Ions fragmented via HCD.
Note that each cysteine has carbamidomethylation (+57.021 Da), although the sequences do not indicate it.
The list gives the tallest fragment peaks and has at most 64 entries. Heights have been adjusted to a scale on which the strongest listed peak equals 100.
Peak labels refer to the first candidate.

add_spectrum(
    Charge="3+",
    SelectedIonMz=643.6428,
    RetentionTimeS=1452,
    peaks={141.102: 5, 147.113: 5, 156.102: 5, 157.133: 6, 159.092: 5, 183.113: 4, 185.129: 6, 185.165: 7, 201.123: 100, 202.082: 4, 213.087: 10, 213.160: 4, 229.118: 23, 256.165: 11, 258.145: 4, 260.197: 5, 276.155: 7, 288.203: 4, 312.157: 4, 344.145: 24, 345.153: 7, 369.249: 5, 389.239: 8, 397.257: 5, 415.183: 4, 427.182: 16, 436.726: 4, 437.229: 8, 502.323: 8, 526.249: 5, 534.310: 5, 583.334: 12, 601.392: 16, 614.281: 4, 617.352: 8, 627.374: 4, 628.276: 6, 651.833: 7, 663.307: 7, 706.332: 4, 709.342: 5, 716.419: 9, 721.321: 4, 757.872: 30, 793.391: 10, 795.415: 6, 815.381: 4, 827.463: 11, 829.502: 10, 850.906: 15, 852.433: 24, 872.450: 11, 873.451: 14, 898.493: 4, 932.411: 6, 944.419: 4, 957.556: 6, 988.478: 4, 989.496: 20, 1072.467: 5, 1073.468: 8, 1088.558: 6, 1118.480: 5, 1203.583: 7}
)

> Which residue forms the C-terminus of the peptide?
K, that is, lysine.

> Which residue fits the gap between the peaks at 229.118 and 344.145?
The interval measures 115.027 and matches asparagine (N) with deamidation, residue mass 115.027.

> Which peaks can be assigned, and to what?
[(147.11, "y_1"), (260.20, "y_2"), (397.26, "y_3"), (583.33, "y_4"), (795.42, "y_6"), (852.43, "y_7"), (989.50, "y_8"), (1088.56, "y_9"), (1203.58, "y_10"), (651.83, "y_11++"), (709.34, "y_12++"), (757.87, "y_13++"), (793.39, "y_14++"), (850.91, "y_15++"), (229.12, "b_2"), (344.15, "b_3"), (415.18, "b_4"), (201.12, "a_2"), (213.09, "int(PD)"), (312.16, "int(PDV)"), (427.18, "int(PDVD)"), (437.23, "int(WHL)"), (526.25, "int(PDVDV)"), (663.31, "int(PDVDVH)"), (159.09, "immonium W")]

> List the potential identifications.
DIN[Deamidated]APDVDVHGPDWHLK (0.99)

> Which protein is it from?
Neuroblast differentiation-associated protein AHNAK (AHNAK, Q09666), residues 3585 to 3601.

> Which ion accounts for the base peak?
It is a_2 at m/z 201.123: the first 2 residues (DI), charge 1+, minus CO.